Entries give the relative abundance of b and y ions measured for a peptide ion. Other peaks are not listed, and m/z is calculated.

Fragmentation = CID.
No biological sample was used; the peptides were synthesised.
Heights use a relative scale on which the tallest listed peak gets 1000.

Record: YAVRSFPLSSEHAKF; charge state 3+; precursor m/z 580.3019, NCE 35
166.086 : 20 y1
183.113 : 20 y3(2+)
235.108 : 50 b2
251.642 : 20 y4(2+)
294.181 : 120 y2
316.164 : 20 y5(2+)
334.176 : 20 b3
359.680 : 60 y6(2+)
362.692 : 80 b6(2+)
365.218 : 60 y3
403.196 : 190 y7(2+)
411.219 : 380 b7(2+)
459.738 : 50 y8(2+)
467.761 : 90 b8(2+)
490.277 : 80 b4
502.277 : 200 y4
508.264 : 310 y9(2+)
511.277 : 90 b9(2+)
554.793 : 80 b10(2+)
619.314 : 10 b11(2+)
625.314 : 30 y11(2+)
631.320 : 80 y5
687.844 : 220 b12(2+)
703.365 : 80 y12(2+)
718.352 : 260 y6
723.362 : 330 b13(2+)
724.378 : 750 b6
752.899 : 200 y13(2+)
787.410 : 1000 b14(2+)
788.418 : 560 y14(2+)
805.384 : 760 y7
821.430 : 40 b7
918.468 : 90 y8
934.515 : 140 b8
1015.521 : 60 y9
1021.547 : 40 b9
1108.579 : 10 b10
1237.621 : 30 b11

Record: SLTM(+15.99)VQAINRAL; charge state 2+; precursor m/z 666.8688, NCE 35
359.240 : 100 y3
449.206 : 30 b4
473.283 : 380 y4
516.287 : 40 y9(2+)
548.275 : 140 b5
565.803 : 590 b10(2+)
566.811 : 440 y10(2+)
586.367 : 180 y5
601.322 : 1000 b11(2+)
623.353 : 20 y11(2+)
657.404 : 440 y6
676.333 : 40 b6
747.371 : 100 b7
785.463 : 260 y7
860.455 : 200 b8
884.531 : 90 y8
974.498 : 70 b9
1031.567 : 40 y9
1130.599 : 30 b10
1132.614 : 40 y10

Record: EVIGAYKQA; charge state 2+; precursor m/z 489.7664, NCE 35
218.114 : 40 y2
229.118 : 70 b2
342.202 : 20 b3
346.208 : 80 y3
375.711 : 150 y7(2+)
381.213 : 70 b7(2+)
399.224 : 10 b4
425.245 : 10 y8(2+)
445.243 : 1000 b8(2+)
470.261 : 40 b5
509.272 : 130 y4
580.309 : 30 y5
633.324 : 40 b6
637.330 : 150 y6
750.414 : 90 y7
761.419 : 90 b7

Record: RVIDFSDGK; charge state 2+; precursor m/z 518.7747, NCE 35
204.134 : 410 y2
256.177 : 30 b2
319.161 : 50 y3
359.698 : 10 b6(2+)
369.261 : 60 b3
406.193 : 50 y4
417.211 : 20 b7(2+)
440.724 : 30 y8(2+)
445.722 : 20 b8(2+)
484.288 : 960 b4
553.262 : 620 y5
631.356 : 100 b5
668.289 : 50 y6
718.388 : 90 b6
781.373 : 30 y7
833.415 : 1000 b7
880.441 : 30 y8
890.437 : 150 b8

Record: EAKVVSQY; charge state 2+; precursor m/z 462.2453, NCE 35
182.081 : 522 y1
201.087 : 304 b2
310.140 : 217 y2
362.205 : 87 y6(2+)
371.708 : 217 b7(2+)
397.172 : 1000 y3
428.250 : 43 b4
496.240 : 957 y4
614.351 : 130 b6
742.409 : 304 b7

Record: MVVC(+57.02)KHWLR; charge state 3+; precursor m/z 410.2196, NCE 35
175.119 : 30 y1
231.116 : 140 b2
288.203 : 30 y2
306.174 : 50 y4(2+)
330.185 : 20 b3
370.222 : 30 y5(2+)
378.188 : 60 b6(2+)
450.237 : 110 y6(2+)
471.228 : 20 b7(2+)
474.282 : 80 y3
490.215 : 30 b4
499.771 : 1000 y7(2+)
527.770 : 30 b8(2+)
549.305 : 770 y8(2+)
611.341 : 100 y4
618.310 : 10 b5
739.436 : 30 y5

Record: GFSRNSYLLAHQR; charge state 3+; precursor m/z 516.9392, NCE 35
175.119 : 50 y1
205.097 : 10 b2
220.622 : 110 y3(2+)
256.140 : 120 y4(2+)
303.178 : 200 y2
312.682 : 190 y5(2+)
325.156 : 10 b6(2+)
369.224 : 110 y6(2+)
406.688 : 60 b7(2+)
440.236 : 700 y3
448.230 : 70 b4
450.756 : 50 y7(2+)
463.230 : 130 b8(2+)
494.272 : 90 y8(2+)
511.274 : 1000 y4
551.294 : 20 y9(2+)
555.291 : 40 b10(2+)
562.273 : 30 b5
623.820 : 60 b11(2+)
624.358 : 780 y5
629.344 : 20 y10(2+)
649.305 : 60 b6
672.860 : 140 y11(2+)
687.849 : 60 b12(2+)
737.442 : 180 y6
812.369 : 260 b7
925.453 : 380 b8
1038.537 : 60 b9
1109.574 : 70 b10

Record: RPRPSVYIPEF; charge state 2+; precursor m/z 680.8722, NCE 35
254.161 : 100 b2
295.129 : 20 y2
347.211 : 40 b6(2+)
392.182 : 290 y3
410.262 : 60 b3
428.743 : 230 b7(2+)
485.285 : 420 b8(2+)
505.266 : 20 y4
507.315 : 20 b4
533.811 : 90 b9(2+)
554.295 : 10 y9(2+)
594.347 : 20 b5
598.333 : 1000 b10(2+)
668.329 : 20 y5
693.415 : 40 b6
856.479 : 70 b7
951.482 : 20 y8
969.563 : 210 b8
1066.616 : 20 b9
1107.583 : 120 y9
1195.658 : 10 b10
1204.636 : 60 y10

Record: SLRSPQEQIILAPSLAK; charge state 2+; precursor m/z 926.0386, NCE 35
331.234 : 20 y3
357.224 : 40 b3
418.266 : 30 y4
444.257 : 20 b4
463.738 : 40 b8(2+)
515.319 : 450 y5
520.280 : 60 b9(2+)
576.822 : 80 b10(2+)
586.356 : 260 y6
633.364 : 50 b11(2+)
669.368 : 80 b6
699.440 : 160 y7
704.414 : 20 y13(2+)
760.925 : 10 b14(2+)
798.410 : 190 b7
812.524 : 120 y8
817.467 : 30 b15(2+)
825.981 : 30 y15(2+)
882.523 : 20 y16(2+)
1039.553 : 170 b9
1053.667 : 70 y10
1152.637 : 310 b10
1182.709 : 10 y11
1265.721 : 510 b11
1310.768 : 10 y12
1336.758 : 1000 b12
1407.821 : 50 y13
1494.853 : 40 y14
1520.843 : 30 b14
1633.927 : 70 b15
1704.964 : 70 b16

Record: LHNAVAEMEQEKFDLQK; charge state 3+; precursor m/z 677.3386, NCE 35
251.150 : 100 b2
252.145 : 10 y4(2+)
365.193 : 20 b3
388.255 : 40 y3
436.230 : 20 b4
503.282 : 10 y4
518.277 : 20 y8(2+)
535.299 : 30 b5
562.264 : 10 b10(2+)
606.336 : 20 b6
626.785 : 10 b11(2+)
648.319 : 80 y10(2+)
650.351 : 30 y5
712.840 : 20 y11(2+)
735.378 : 20 b7
748.359 : 100 y12(2+)
764.367 : 10 b13(2+)
778.446 : 30 y6
797.893 : 140 y13(2+)
821.880 : 80 b14(2+)
833.411 : 160 y14(2+)
866.419 : 10 b8
878.422 : 20 b15(2+)
890.433 : 1000 y15(2+)
907.488 : 20 y7
942.451 : 40 b16(2+)
958.962 : 10 y16(2+)
995.461 : 10 b9

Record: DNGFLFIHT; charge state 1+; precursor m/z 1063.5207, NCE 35
370.208 : 40 y3
434.167 : 10 b4
517.277 : 80 y4
547.251 : 30 b5
630.361 : 60 y5
694.320 : 110 b6
777.429 : 30 y6
807.404 : 140 b7
834.451 : 80 y7
944.462 : 1000 b8
948.494 : 500 y8